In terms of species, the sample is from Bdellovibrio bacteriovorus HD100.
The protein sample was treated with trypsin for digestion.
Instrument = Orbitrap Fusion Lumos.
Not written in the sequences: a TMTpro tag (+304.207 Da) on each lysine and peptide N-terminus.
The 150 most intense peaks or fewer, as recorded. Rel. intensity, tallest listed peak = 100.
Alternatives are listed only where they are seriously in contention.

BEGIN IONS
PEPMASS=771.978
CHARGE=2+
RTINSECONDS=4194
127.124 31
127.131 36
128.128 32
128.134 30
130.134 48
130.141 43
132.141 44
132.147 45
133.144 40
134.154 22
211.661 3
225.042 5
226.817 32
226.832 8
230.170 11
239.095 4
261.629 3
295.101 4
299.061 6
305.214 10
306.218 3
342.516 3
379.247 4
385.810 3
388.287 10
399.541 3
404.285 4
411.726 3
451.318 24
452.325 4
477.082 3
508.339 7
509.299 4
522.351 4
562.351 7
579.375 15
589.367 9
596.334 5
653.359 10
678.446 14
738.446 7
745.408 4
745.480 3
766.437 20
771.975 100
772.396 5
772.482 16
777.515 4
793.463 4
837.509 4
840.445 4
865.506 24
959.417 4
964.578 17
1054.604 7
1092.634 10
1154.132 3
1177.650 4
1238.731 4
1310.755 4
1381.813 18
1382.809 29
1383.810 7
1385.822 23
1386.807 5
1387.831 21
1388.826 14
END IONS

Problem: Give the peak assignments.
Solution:
451.318,y_1
579.375,y_2
678.446,y_3
777.515,y_4
509.299,b_2
596.334,b_3
653.359,b_4
766.437,b_5
865.506,b_6
964.578,b_7
1092.634,b_8
562.351,y_2-NH3
738.446,a_5
837.509,a_6
771.975,precursor 2+
305.214,intact tag
127.124,tag reporter
127.131,tag reporter
128.128,tag reporter
128.134,tag reporter
130.134,tag reporter
130.141,tag reporter
132.141,tag reporter
132.147,tag reporter
133.144,tag reporter
134.154,tag reporter
306.218,intact tag M+1
452.325,y_1 M+1
772.482,precursor 2+ M+1

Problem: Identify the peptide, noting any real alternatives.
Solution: GFSGLVVQK
Estimated confidence: secure, 99%
Competing matches: none in contention

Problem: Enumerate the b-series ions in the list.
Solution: b2, b3, b4, b5, b6, b7 and b8.

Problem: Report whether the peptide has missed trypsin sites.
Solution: None were missed.